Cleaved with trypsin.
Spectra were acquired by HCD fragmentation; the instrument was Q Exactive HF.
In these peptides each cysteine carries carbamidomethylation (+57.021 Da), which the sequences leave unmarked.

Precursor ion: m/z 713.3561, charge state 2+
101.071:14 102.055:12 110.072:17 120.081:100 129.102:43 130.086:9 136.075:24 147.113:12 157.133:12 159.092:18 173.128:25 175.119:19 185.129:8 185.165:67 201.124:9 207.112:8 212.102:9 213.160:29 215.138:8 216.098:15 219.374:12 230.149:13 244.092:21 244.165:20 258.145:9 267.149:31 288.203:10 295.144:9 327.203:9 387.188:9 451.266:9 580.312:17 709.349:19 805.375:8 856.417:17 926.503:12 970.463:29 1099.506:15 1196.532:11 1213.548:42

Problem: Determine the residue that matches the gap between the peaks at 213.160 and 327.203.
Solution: That is a gap of 114.043, so it matches asparagine (N) (residue mass 114.043).

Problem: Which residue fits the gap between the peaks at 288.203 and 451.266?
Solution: Delta = 163.063; match: tyrosine (Y) (residue mass 163.063).

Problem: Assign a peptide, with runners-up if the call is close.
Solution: LVNENFEEYLR
Match confidence: almost certain, 99%

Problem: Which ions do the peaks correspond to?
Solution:
  102.055 immonium E
  120.081 immonium F
  136.075 immonium Y
  175.119 y1
  185.165 a2
  213.160 b2
  216.098 internal NE-CO
  244.092 internal NE
  288.203 y2
  327.203 b3
  451.266 y3
  580.312 y4
  709.349 y5
  856.417 y6
  970.463 y7
  1099.506 y8
  1196.532 y9-NH3
  1213.548 y9

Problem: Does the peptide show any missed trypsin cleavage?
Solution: No.